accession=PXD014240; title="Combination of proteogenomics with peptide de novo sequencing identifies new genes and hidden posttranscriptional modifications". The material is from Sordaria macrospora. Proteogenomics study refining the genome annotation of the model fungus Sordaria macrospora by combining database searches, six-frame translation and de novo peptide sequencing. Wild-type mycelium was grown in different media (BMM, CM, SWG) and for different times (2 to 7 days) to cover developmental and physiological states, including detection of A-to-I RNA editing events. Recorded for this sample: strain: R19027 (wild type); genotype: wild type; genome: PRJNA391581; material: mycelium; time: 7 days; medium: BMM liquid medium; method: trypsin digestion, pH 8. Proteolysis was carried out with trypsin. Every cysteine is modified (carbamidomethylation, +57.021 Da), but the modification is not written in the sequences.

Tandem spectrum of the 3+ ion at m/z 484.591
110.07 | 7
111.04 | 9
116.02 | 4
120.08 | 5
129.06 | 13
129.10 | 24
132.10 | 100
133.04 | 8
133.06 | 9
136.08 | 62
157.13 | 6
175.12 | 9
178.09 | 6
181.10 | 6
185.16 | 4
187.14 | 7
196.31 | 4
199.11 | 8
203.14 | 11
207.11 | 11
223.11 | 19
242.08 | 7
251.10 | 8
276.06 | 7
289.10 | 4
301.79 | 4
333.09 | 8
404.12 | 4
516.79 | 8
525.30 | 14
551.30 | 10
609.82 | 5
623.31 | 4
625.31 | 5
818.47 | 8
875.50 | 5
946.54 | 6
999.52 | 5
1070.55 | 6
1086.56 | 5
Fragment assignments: {"132.10": "y1 +L", "203.14": "y2 +A", "251.10": "b2 +YS", "818.47": "b7", "516.79": "b9^2 +VD", "625.31": "b11^2 +CG", "181.10": "b3-18^2", "223.11": "a2", "199.11": "int. PT", "276.06": "int. DC", "289.10": "int. CGA", "333.09": "int. DCG", "404.12": "int. DCGA", "133.04": "Imm-C(cam)", "136.08": "Imm-Y"}
Likeliest peptide: YSKKPTIVDCGAL
Assignment confidence: 90%
Other possibilities: nothing close
Modified residues: only the fixed ones | Chemical formula: C64H106N16O20S | Cleavages seen: 5 of 12 | Protein: Peptidyl-prolyl cis-trans isomerase (SMACR_01404, A0A8S8ZUD7) | Organism: Sordaria macrospora